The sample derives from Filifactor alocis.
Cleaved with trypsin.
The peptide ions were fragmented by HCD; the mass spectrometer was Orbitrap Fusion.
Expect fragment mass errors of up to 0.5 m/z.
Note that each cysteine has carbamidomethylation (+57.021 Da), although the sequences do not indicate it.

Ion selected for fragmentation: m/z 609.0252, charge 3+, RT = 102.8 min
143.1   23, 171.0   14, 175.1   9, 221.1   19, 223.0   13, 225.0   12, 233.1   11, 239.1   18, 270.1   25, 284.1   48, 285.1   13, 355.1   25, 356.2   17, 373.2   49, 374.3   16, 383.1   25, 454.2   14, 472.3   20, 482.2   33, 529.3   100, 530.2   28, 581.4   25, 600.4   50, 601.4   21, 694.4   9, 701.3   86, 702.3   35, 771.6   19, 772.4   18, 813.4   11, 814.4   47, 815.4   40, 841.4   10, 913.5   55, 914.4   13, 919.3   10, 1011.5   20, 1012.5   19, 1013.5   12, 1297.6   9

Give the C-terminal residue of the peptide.
R = arginine.

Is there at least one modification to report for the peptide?
No, nothing to report.

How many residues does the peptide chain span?
It contains 18 residues.

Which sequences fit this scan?
GLIFPGDIVVITAGVPTR, 0.99

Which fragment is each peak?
[(175.1, "y1"), (373.2, "y3"), (472.3, "y4"), (529.3, "y5"), (600.4, "y6"), (701.3, "y7"), (814.4, "y8"), (913.5, "y9"), (1297.6, "y13"), (771.6, "y15^2"), (171.0, "b2"), (284.1, "b3"), (813.4, "b8"), (1011.5, "b10"), (355.1, "y3-18"), (454.2, "y4-18"), (143.1, "a2"), (374.3, "y3+i"), (530.2, "y5+i"), (601.4, "y6+i"), (702.3, "y7+i"), (914.4, "y9+i")]